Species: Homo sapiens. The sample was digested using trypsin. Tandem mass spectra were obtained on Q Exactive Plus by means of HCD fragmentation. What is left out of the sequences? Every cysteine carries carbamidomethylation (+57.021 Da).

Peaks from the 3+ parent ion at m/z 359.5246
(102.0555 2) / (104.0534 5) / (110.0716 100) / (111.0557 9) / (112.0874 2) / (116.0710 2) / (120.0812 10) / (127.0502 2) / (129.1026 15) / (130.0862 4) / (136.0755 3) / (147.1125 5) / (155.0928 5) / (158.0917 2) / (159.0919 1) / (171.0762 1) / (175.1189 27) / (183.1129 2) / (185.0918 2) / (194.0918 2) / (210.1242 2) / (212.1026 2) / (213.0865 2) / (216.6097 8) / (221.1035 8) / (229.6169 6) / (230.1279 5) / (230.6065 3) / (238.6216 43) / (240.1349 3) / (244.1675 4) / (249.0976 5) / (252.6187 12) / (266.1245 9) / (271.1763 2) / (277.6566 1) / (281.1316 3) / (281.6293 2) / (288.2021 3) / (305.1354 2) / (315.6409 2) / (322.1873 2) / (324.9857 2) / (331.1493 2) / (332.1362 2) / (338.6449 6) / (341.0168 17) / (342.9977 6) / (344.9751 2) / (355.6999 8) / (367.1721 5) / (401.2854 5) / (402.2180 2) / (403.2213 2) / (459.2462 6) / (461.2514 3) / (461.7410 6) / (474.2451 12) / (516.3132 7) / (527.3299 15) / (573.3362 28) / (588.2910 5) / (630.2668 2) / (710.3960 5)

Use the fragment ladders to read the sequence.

Precursor m/z 359.5246 at 3+ works out to 1075.552 Da neutral mass.

Series: y; read from: C-terminus; start: water plus a proton (19.018):
y1 175.1189: +156.1011 = R
y2 288.2021: +113.0832 = L/I
y3 401.2854: +113.0833 = L/I
y4 516.3132: +115.0278 = a gap consistent with D
y5 573.3362: +57.0230 = G
y6 710.3960: +137.0598 = H
The whole peptide (MH+) lies 366.16 above the last y ion, matching residues left unassigned

Start at 1.007 (a proton) and follow the b series from the N-terminus:
b2 266.1245: +265.1172 = a gap consistent with H + Q
b3 367.1721: +101.0476 = T

Result: [gap 265.1172]THG[gap 115.0278]LLR, incomplete where a mass is shown. I and L are not distinguished.

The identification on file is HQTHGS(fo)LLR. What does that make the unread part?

- HQ: calculated 265.117, observed 265.1172
- S(fo): calculated 115.027, observed 115.0278
The peptide's calculated mass is 1075.552 Da.

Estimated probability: 90%
Fragment ions: 175.1189: y1+ +R, 288.2021: y2+ +L, 401.2854: y3+ +L, 516.3132: y4+ +S(fo), 573.3362: y5+ +G, 710.3960: y6+ +H, 355.6999: y6++, 266.1245: b2+ +HQ, 367.1721: b3+ +T, 252.6187: b4++ +H, 281.1316: b5++ +G, 338.6449: b6++ +S(fo), 158.0917: y1-NH3+, 271.1763: y2-NH3+, 461.2514: y8-H2O++, 461.7410: y8-NH3++, 249.0976: b2-NH3+, 110.0716: immonium H, 112.0874: immonium R-NH3